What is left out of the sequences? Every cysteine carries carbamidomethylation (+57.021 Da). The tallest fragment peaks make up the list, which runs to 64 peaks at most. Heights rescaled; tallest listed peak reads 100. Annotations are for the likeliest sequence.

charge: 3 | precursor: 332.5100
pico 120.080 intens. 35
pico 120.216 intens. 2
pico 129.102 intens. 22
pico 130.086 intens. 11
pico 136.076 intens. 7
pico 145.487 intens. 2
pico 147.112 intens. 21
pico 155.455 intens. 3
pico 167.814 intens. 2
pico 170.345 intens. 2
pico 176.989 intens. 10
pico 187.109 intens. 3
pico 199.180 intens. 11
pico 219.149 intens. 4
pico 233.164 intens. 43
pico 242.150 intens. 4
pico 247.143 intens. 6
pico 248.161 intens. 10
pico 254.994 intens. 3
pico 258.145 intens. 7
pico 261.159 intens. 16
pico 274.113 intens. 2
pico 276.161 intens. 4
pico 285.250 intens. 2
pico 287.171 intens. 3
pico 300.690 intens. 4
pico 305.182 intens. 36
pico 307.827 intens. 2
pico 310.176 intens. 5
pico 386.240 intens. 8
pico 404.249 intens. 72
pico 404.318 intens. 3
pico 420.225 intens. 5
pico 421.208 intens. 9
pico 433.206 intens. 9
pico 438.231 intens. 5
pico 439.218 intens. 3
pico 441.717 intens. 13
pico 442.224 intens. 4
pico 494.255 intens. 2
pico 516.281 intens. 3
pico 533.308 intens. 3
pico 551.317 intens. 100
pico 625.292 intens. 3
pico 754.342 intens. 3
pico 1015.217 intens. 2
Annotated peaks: 147.112 [y1+ +K], 276.161 [y2+ +E], 439.218 [y3+ +Y], 625.292 [y4+ +W], 754.342 [y5+ +E], 441.717 [y6++ +K], 129.102 [y1-H2O+], 130.086 [y1-NH3+], 258.145 [y2-H2O+], 421.208 [y3-H2O+], 433.206 [y6-NH3++], 136.076 [Imm-Y]
Putative peptide: IKEWYEK (0.99)
Chemical formula: C48H70N10O13
Theoretical neutral mass: 994.5124 Da
Share of listed intensity explained: 21%
Cleavages seen: 6 of 6
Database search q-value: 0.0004
Neutral mass: 994.508 Da
Order taken from the database: none

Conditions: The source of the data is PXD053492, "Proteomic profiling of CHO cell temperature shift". Source species: Cricetulus griseus. Experimental condition: strain: CHO-K1 (monoclonal antibody producing); material: cells; medium: SFM-II; treatment: temperature shift to 31 °C. The enzyme used for digestion was trypsin. Fragment spectra were generated by HCD and measured on Orbitrap Eclipse.